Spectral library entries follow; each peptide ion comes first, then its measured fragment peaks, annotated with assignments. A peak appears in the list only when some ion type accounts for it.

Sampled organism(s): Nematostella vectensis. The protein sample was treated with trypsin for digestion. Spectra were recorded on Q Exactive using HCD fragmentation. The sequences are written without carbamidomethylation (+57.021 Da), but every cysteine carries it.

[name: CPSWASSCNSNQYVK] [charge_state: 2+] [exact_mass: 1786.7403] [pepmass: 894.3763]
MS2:
129.102   13% y1-H2O
130.086   24% y1-NH3
133.043   33% a1
136.075   29% immonium Y
147.113   31% y1
159.092   44% immonium W
167.081   22% internal PS-H2O
185.091   22% internal PS
230.096   12% a2
240.079   8% b2-H2O
243.109   7% internal NQ
246.124   24% internal SW-CO
246.181   23% y2
258.090   53% b2
274.118   26% internal SW
327.110   57% b3-H2O
345.121   100% b3
345.157   7% internal SWA
409.243   28% y3
442.209   10% internal PSWA
503.207   29% a4
513.192   26% b4-H2O
531.200   9% b4
574.246   8% a5
602.240   12% b5
738.382   7% y6
885.363   14% precursor-H2O^2
1012.444   25% y8
1099.482   27% y9
1169.482   10% y10-NH3
1186.509   81% y10
1257.553   90% y11
1443.649   31% y12
1530.675   27% y13
Confidence in the match: 99%

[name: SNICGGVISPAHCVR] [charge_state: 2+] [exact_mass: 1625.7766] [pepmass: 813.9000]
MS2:
133.043   4% immonium C(cam)
175.119   33% y1
202.082   100% b2
228.134   4% internal NI
274.122   5% internal IC
274.186   5% y2
275.081   17% internal CGG
287.170   5% a3
315.166   24% b3
374.151   17% internal CGGV
434.216   6% y3
571.276   9% y4
572.211   6% b6-NH3
656.816   21% y12^2
671.281   7% b7-NH3
739.367   56% y6
826.399   82% y7
939.482   69% y8
1038.550   9% y9
1095.573   18% y10
1152.597   63% y11
1312.615   40% y12
Confidence in the match: 99%

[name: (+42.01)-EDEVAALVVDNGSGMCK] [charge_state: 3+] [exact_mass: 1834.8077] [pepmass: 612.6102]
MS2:
129.103   34% y1-H2O
144.065   45% a1
147.113   28% y1
172.060   100% b1
287.087   48% b2
307.143   32% y2
416.130   45% b3
495.204   20% y4
515.196   22% b4
586.237   31% b5
639.258   34% y6
657.268   18% b6
753.300   34% y7
868.328   61% y8
967.394   72% y9
1066.464   37% y10
Confidence in the match: 99%

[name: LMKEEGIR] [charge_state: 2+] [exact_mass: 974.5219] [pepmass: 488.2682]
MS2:
84.045   46% immonium E-H2O
84.081   79% immonium K-NH3
86.097   100% immonium L/I
102.055   42% immonium E
104.053   12% immonium M
129.112   5% immonium R
175.119   30% y1
217.137   40% a2
245.132   13% b2
288.202   12% y2
345.224   14% y3
357.693   18% y6-NH3^2
366.206   56% y6^2
431.724   35% y7^2
474.270   17% y4
479.259   5% precursor-H2O^2
603.312   38% y5
731.406   45% y6
Confidence in the match: 99%